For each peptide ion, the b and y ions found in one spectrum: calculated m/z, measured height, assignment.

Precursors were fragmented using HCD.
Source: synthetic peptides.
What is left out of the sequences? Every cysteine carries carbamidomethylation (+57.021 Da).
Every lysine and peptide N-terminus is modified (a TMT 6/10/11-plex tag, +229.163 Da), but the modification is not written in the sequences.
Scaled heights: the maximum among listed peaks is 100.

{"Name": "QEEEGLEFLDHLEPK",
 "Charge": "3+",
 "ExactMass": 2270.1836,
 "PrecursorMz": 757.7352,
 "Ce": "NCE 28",
 "mz_values": [120.08, 358.23, 376.28, 426.76, 473.33, 484.27, 487.27, 540.82, 602.37, 614.35, 616.31, 678.87, 715.46, 745.36, 763.92, 778.88, 802.38, 835.42, 852.51, 892.97, 899.94, 915.46, 957.49, 967.54, 1044.50, 1080.63, 1191.57, 1227.69, 1304.66, 1356.74, 1419.68],
 "intensity_values": [11, 5, 17, 21, 100, 6, 4, 2, 41, 6, 5, 1, 32, 9, 2, 30, 17, 15, 9, 1, 26, 16, 2, 10, 37, 2, 15, 1, 8, 2, 36],
 "label": ["imm. F", "b1", "y1", "y5^2", "y2", "y6^2", "b2", "y7^2", "y3", "y8^2", "b3", "y9^2", "y4", "b4", "y11^2", "b11^2", "b5", "b12^2", "y5", "y13^2", "b13^2", "b6", "y14^2", "y6", "b7", "y7", "b8", "y8", "b9", "y9", "b10"]}

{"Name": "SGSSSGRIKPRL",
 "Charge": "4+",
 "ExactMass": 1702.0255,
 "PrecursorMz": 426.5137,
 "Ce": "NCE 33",
 "mz_values": [132.10, 248.18, 317.20, 356.91, 371.76, 374.22, 385.26, 385.92, 424.72, 428.30, 440.27, 461.26, 462.95, 472.62, 548.29, 578.38, 621.90, 635.32, 693.92],
 "intensity_values": [10, 14, 17, 10, 48, 86, 21, 10, 45, 83, 93, 100, 24, 21, 52, 7, 7, 10, 34],
 "label": ["y1", "y4^3", "b1", "y7^3", "y4^2", "b2", "y3", "y8^3", "b7^2", "y5^2", "b9^3", "b3", "y11^3", "b10^3", "b4", "y8^2", "y9^2", "b5", "y11^2"]}

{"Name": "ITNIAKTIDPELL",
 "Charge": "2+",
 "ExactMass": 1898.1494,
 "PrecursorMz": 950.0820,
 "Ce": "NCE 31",
 "mz_values": [343.25, 444.30, 471.28, 550.37, 558.34, 600.89, 657.43, 671.43, 714.94, 742.47, 827.99, 884.53, 1428.88],
 "intensity_values": [4, 1, 3, 3, 2, 4, 5, 2, 100, 1, 10, 7, 2],
 "label": ["b1", "b2", "y4", "b6^2", "b3", "b7^2", "b8^2", "b4", "b9^2", "b5", "b11^2", "b12^2", "b9"]}

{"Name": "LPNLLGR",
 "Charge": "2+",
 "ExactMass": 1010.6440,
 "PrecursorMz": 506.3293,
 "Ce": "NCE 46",
 "mz_values": [175.12, 232.14, 343.25, 345.22, 440.31, 458.31, 554.35, 572.35, 667.43, 669.40, 780.52],
 "intensity_values": [67, 18, 100, 14, 6, 13, 94, 11, 26, 78, 2],
 "label": ["y1", "y2", "b1", "y3", "b2", "y4", "b3", "y5", "b4", "y6", "b5"]}

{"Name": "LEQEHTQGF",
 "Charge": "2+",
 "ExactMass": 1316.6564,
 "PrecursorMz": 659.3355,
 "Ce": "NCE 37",
 "mz_values": [166.09, 223.11, 343.25, 351.17, 433.73, 472.30, 484.26, 548.29, 576.80, 589.27, 600.36, 729.40, 866.46, 967.50],
 "intensity_values": [8, 2, 7, 2, 38, 17, 20, 7, 9, 2, 32, 100, 16, 3],
 "label": ["y1", "y2", "b1", "y3", "b5^2", "b2", "b6^2", "b7^2", "b8^2", "y5", "b3", "b4", "b5", "b6"]}

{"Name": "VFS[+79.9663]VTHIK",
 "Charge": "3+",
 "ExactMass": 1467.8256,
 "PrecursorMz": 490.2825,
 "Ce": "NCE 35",
 "mz_values": [313.71, 329.24, 364.24, 376.28, 413.77, 476.31, 489.36, 626.42],
 "intensity_values": [53, 8, 8, 98, 2, 6, 100, 18],
 "label": ["y3^2", "b1", "y4^2", "y1", "y5^2", "b2", "y2", "y3"]}

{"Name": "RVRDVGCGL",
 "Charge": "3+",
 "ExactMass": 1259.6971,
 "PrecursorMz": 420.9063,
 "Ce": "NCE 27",
 "mz_values": [132.10, 189.12, 193.64, 321.22, 349.15, 378.74, 406.18, 428.27, 456.78, 505.24, 536.80, 565.31],
 "intensity_values": [50, 43, 3, 10, 16, 100, 5, 6, 30, 19, 11, 62],
 "label": ["y1", "y2", "b1^2", "b3^2", "y3", "b4^2", "y4", "b5^2", "b6^2", "y5", "b7^2", "b8^2"]}

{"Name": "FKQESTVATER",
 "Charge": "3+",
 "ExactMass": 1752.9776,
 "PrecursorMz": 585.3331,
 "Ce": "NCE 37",
 "mz_values": [175.12, 304.16, 367.75, 377.24, 405.21, 431.78, 476.25, 496.30, 539.82, 575.31, 590.34, 639.88, 675.40, 689.38, 725.92, 763.39, 790.44, 892.44, 991.60, 1020.50, 1078.63, 1179.68, 1278.75],
 "intensity_values": [100, 5, 16, 14, 6, 14, 13, 35, 18, 13, 60, 52, 49, 23, 14, 54, 31, 11, 1, 10, 1, 2, 1],
 "label": ["y1", "y2", "b2^2", "b1", "y3", "b3^2", "y4", "b4^2", "b5^2", "y5", "b6^2", "b7^2", "b8^2", "y10^2", "b9^2", "y7", "b10^2", "y8", "b4", "y9", "b5", "b6", "b7"]}